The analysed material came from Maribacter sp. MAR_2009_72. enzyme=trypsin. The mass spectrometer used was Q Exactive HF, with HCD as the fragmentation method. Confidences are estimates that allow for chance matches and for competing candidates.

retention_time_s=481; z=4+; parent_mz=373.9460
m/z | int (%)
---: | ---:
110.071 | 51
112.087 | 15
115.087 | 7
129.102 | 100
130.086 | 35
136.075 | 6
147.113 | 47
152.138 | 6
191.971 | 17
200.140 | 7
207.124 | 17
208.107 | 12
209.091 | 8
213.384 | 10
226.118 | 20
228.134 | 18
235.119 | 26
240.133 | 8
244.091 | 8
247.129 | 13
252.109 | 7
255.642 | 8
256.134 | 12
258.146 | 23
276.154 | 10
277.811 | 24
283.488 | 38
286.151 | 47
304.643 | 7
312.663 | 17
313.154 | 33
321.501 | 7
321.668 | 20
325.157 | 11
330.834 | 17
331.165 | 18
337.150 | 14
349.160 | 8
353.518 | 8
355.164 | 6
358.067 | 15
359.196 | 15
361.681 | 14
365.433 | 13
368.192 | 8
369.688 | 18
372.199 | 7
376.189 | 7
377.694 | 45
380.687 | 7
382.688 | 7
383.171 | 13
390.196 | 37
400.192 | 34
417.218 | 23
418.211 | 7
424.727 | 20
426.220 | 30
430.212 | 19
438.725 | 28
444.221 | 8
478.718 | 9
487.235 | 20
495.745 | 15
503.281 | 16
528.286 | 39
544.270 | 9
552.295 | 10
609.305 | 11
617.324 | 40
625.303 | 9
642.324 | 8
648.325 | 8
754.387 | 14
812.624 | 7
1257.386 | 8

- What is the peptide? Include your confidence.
  RENKNPHNINEK
Posterior probability: 99%
Also possible: n/a

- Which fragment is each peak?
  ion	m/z
y1	147.113
y2	276.154
y3	390.196
y4	503.281
y5	617.324
y6	754.387
y6 2+	377.694
y7 2+	426.220
b2	286.151
b3	400.192
b4	528.286
b5	642.324
b5 2+	321.668
b6 3+	247.129
b7 2+	438.725
b8 2+	495.745
b8 3+	330.834
b10 2+	609.305
y1-H2O	129.102
y1-NH3	130.086
y2-H2O	258.146
y7-H2O 2+	417.218
b3-NH3	383.171
b4-H2O 2+	255.642
b4-NH3 2+	256.134
b5-NH3	625.303
b5-H2O 2+	312.663
b5-NH3 2+	313.154
b6-NH3 2+	361.681
b7-NH3 2+	430.212
b8-NH3 2+	487.235
a3	372.199
parent-NH3 4+	369.688
int. NI-CO	200.140
int. PH-CO	207.124
int. NI	228.134
int. PH	235.119
int. EN	244.091
int. HN	252.109
int. NPH	349.160
immonium H	110.071
immonium R-NH3	112.087

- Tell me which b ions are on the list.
  b2, b3, b4, b5, b6, b7, b8 and b10.

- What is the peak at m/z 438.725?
  The ion b7 2+ gives the peak at m/z 438.725; it corresponds to the first 7 residues (RENKNPH), charge 2+.

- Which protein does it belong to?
  Translation initiation factor IF-3 (infC, A0A223V0T0, Maribacter cobaltidurans), residues 13 to 24.